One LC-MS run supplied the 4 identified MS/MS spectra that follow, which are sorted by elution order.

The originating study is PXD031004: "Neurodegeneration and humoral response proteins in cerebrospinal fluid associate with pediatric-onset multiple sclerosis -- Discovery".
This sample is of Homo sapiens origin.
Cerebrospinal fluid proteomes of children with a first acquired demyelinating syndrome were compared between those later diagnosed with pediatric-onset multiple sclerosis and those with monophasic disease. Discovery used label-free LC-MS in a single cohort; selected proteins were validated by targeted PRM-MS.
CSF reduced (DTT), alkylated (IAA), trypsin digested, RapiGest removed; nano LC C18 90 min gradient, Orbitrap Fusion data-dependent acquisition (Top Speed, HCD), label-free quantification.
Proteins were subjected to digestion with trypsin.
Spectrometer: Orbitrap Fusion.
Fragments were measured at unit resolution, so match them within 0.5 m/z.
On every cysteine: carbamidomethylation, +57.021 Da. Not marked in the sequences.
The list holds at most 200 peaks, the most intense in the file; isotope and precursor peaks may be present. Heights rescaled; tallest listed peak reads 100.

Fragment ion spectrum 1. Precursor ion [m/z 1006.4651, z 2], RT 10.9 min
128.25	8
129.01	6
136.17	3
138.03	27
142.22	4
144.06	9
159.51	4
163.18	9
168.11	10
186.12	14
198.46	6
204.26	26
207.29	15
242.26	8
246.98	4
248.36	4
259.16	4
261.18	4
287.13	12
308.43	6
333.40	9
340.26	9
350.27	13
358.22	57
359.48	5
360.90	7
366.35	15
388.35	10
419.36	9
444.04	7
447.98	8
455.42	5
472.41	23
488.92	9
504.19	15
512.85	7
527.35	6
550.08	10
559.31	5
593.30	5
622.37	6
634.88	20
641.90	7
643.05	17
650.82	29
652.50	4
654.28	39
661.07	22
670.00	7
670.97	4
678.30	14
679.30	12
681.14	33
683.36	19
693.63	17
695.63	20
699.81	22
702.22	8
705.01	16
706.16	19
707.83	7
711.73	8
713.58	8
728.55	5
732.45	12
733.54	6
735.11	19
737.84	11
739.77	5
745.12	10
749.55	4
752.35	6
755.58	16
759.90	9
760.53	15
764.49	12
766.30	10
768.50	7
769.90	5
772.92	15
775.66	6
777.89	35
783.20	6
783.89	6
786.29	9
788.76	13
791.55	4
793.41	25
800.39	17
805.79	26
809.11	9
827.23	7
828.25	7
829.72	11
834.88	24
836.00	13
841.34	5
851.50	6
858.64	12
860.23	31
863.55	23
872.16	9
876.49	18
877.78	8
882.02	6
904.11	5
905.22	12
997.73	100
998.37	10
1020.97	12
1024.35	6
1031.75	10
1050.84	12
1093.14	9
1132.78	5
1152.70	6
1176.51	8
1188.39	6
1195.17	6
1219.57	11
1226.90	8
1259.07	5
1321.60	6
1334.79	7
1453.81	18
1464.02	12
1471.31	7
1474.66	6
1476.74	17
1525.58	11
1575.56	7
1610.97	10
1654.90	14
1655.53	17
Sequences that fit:
1. EYGSLKDSTKDDNSNPGGK (99%)
Peak identities: y2 +GK (204.26) | y3 +G (261.18) | y4 +P (358.22) | y5 +N (472.41) | y6 +S (559.31) | y10 (1031.75) | y11 +T (1132.78) | y12 +S (1219.57) | y13 +D (1334.79) | y17++ (860.23) | b3 +EYG (350.27) | b6 +SLK (678.30) | b7 +D (793.41) | b13 (1453.81) | b15 +SN (1654.90) | y4-H2O (340.26) | y5-NH3 (455.42) | b4-H2O (419.36) | b7-H2O (775.66) | b8-NH3 (863.55) | b12-H2O (1321.60) | p-H2O++ (997.73) | Y immonium (136.17)

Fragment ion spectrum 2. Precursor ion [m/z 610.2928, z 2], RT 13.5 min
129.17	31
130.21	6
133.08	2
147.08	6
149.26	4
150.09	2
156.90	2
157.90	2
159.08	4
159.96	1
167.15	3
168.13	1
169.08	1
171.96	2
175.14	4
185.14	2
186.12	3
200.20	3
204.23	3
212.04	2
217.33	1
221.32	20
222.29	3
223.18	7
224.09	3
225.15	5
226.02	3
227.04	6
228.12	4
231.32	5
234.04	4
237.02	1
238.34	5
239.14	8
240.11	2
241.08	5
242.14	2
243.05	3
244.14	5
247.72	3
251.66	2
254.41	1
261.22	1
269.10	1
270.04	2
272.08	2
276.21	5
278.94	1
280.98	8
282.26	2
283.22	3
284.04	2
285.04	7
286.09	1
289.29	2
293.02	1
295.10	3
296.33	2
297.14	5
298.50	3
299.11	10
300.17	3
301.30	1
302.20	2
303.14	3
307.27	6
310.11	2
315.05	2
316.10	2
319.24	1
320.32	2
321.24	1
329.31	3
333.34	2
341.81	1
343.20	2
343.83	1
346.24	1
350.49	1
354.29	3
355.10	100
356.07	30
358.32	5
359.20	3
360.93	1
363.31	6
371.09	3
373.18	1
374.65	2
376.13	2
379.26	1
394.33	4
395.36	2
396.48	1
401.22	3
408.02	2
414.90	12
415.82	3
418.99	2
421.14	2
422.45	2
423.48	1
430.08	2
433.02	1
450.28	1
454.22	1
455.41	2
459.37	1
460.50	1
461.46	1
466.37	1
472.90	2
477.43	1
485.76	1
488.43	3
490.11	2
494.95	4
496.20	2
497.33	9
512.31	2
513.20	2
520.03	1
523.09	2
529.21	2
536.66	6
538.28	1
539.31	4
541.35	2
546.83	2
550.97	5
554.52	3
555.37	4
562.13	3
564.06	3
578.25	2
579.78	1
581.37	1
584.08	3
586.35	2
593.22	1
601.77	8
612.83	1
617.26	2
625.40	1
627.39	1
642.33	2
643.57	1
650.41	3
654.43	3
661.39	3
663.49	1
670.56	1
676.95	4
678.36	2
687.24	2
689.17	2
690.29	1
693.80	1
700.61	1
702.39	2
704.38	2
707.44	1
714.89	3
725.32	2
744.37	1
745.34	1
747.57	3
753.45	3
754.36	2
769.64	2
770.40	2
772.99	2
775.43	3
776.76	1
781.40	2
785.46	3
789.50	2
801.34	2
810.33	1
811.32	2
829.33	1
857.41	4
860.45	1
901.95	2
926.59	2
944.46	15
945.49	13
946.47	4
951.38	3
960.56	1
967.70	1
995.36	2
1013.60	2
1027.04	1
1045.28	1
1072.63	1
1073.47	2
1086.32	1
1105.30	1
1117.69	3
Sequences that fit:
1. FKSSQFTSCK (90%)
Peak identities: y1 +K (147.08) | y2 +C (307.27) | y3 +S (394.33) | y5 +FT (642.33) | y7 +SQ (857.41) | y8 +S (944.46) | b2 +FK (276.21) | b3 +S (363.31) | b6 +SQF (725.32) | b9 +TSC (1073.47) | y1-H2O (129.17)

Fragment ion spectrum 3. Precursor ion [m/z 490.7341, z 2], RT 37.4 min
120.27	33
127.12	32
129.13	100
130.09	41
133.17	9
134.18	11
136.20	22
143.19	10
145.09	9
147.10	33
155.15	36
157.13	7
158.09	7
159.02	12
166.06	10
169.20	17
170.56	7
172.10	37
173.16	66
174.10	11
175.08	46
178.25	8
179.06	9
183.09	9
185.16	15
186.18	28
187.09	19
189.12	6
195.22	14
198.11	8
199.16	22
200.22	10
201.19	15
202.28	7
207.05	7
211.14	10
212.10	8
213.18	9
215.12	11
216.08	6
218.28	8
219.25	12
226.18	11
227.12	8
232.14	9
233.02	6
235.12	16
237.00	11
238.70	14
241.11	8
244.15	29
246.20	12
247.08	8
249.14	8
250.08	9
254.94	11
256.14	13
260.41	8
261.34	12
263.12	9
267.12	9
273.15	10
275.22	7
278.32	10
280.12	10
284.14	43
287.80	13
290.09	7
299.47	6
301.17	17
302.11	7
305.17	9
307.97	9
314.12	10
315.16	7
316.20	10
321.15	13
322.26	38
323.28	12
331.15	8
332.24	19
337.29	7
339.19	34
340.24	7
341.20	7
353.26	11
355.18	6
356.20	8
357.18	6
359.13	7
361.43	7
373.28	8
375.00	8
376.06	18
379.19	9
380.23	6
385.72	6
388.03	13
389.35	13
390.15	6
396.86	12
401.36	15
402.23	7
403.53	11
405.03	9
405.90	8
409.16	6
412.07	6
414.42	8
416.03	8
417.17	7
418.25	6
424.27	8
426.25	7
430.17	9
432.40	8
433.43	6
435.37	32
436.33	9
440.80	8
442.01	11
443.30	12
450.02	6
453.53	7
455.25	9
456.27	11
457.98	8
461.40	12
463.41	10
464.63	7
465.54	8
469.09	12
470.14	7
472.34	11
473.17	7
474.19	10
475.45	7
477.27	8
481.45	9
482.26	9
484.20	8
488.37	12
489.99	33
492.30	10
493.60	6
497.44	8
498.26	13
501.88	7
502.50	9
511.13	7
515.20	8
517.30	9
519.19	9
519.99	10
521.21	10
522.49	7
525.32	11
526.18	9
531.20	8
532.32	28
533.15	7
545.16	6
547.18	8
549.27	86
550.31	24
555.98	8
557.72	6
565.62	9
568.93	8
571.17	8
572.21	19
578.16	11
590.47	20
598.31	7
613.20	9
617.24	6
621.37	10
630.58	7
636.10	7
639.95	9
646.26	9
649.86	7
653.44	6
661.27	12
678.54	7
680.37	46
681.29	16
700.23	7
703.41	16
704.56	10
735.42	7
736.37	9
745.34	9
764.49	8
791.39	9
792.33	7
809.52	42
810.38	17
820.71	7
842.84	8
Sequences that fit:
1. GNEMNLFR (95%)
Peak identities: y1 +R (175.08) | y2 +F (322.26) | y3 +L (435.37) | y4 +N (549.27) | y5 +M (680.37) | y6 +E (809.52) | b2 +GN (172.10) | b3 +E (301.17) | b2-NH3 (155.15) | b3-NH3 (284.14) | a3 (273.15) | F immonium (120.27) | y3 13C (436.33) | y4 13C (550.31) | y5 13C (681.29) | y6 13C (810.38)

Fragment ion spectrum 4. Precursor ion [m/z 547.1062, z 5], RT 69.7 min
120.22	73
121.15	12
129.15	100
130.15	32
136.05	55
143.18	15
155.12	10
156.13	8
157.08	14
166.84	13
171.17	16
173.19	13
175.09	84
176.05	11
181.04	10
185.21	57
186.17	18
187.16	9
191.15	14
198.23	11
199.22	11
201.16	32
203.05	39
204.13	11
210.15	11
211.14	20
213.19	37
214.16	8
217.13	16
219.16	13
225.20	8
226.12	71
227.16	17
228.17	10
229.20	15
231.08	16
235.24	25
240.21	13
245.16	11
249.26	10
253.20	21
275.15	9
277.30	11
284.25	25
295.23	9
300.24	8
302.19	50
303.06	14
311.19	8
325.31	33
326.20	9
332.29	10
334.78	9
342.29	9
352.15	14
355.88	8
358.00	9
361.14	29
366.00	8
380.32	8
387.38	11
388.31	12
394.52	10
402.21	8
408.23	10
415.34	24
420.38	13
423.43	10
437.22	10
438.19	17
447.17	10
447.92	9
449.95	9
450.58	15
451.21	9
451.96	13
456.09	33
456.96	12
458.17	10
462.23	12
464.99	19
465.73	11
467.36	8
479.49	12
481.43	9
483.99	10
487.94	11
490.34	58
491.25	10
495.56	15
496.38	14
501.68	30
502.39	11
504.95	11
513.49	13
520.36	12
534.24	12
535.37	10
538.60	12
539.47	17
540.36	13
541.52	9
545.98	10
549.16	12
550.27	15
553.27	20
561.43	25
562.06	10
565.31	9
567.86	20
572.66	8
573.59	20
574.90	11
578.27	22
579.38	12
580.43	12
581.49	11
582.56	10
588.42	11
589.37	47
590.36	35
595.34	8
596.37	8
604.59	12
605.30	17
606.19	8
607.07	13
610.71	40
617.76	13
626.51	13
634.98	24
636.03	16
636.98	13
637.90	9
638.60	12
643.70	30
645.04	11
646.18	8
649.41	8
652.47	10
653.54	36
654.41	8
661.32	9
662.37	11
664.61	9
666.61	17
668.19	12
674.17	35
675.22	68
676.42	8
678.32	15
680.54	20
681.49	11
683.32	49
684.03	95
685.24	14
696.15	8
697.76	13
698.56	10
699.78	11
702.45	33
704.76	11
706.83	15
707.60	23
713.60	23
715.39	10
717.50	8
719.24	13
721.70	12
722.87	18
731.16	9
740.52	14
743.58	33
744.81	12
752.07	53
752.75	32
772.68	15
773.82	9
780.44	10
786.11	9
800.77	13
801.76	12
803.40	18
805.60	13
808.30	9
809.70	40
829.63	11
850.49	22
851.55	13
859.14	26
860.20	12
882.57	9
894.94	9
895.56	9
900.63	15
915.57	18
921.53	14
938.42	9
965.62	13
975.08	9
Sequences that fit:
1. MAVLYPQVIVDHPFFFLIRNRR (99%)
Peak identities: y1 +R (175.09) | y11++ (752.07) | y12++ +D (809.70) | y13++ +V (859.14) | y14+++ +I (610.71) | b2 +MA (203.05) | b3 +V (302.19) | b5 +LY (578.27) | b6 +P (675.22) | b7 +Q (803.40) | b12++ (684.03) | F immonium (120.22) | Y immonium (136.05)